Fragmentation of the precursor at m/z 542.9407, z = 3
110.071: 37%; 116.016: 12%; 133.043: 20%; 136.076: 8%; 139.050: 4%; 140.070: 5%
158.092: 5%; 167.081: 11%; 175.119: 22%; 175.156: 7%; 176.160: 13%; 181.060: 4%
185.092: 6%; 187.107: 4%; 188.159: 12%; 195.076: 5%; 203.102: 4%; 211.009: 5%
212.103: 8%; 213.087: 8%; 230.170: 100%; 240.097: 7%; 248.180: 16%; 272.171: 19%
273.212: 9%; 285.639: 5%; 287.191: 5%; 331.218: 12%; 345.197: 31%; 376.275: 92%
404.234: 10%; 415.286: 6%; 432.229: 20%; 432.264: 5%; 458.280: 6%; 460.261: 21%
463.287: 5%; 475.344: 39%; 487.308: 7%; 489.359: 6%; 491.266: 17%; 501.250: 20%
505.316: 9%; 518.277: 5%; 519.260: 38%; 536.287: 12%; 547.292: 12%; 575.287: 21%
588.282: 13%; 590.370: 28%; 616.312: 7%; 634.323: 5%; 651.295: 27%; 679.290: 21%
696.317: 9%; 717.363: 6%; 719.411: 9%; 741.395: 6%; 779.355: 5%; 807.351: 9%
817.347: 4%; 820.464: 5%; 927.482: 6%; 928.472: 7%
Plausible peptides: {"(tmt)-DSSC(cam)QTEDVK(tmt)": "very strong, 99%"}
Chemical formula: C60[13C]8H113N15[15N]2O26S
Error: +1.9 ppm
Intensity explained: 53%
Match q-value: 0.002
Protein match: NHS-like protein 1 (NHSL1, Q5SYE7)
Residues: 265-274
Taxon: Homo sapiens
Order not fixed by the main ion series: none
Annotated peaks:
110.071: 37% <none>; 116.016: 12% <none>; 133.043: 20% <imm(C(cam))>; 136.076: 8% <none>; 139.050: 4% <none>; 140.070: 5% <none>
158.092: 5% <none>; 167.081: 11% <none>; 175.119: 22% <none>; 175.156: 7% <none>; 176.160: 13% <none>; 181.060: 4% <none>
185.092: 6% <none>; 187.107: 4% <none>; 188.159: 12% <none>; 195.076: 5% <none>; 203.102: 4% <none>; 211.009: 5% <none>
212.103: 8% <none>; 213.087: 8% <none>; 230.170: 100% <whole tag>; 240.097: 7% <none>; 248.180: 16% <none>; 272.171: 19% <none>
273.212: 9% <none>; 285.639: 5% <none>; 287.191: 5% <none>; 331.218: 12% <none>; 345.197: 31% <b1>; 376.275: 92% <y1>
404.234: 10% <a2>; 415.286: 6% <none>; 432.229: 20% <b2>; 432.264: 5% <none>; 458.280: 6% <none>; 460.261: 21% <none>
463.287: 5% <none>; 475.344: 39% <y2>; 487.308: 7% <none>; 489.359: 6% <none>; 491.266: 17% <a3>; 501.250: 20% <b3-H2O>
505.316: 9% <none>; 518.277: 5% <none>; 519.260: 38% <b3>; 536.287: 12% <none>; 547.292: 12% <none>; 575.287: 21% <none>
588.282: 13% <none>; 590.370: 28% <y3>; 616.312: 7% <none>; 634.323: 5% <none>; 651.295: 27% <a4>; 679.290: 21% <b4>
696.317: 9% <none>; 717.363: 6% <none>; 719.411: 9% <y4>; 741.395: 6% <none>; 779.355: 5% <a5>; 807.351: 9% <b5>
817.347: 4% <none>; 820.464: 5% <y5>; 927.482: 6% <none>; 928.472: 7% <none>

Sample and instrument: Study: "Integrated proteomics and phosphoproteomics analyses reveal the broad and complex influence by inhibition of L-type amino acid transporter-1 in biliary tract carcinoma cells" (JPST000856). Sample: Homo sapiens. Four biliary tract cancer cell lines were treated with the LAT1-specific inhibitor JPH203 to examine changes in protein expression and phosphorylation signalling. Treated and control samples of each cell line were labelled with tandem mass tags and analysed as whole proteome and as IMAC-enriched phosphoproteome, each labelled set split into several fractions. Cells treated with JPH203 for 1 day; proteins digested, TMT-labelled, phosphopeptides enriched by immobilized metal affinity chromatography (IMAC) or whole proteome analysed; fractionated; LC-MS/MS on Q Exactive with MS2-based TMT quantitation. The sample: strain: KKU-100; material: biliary tract cancer cells; extract: whole proteome. Protease used: trypsin. The mass spectrometer was Q Exactive.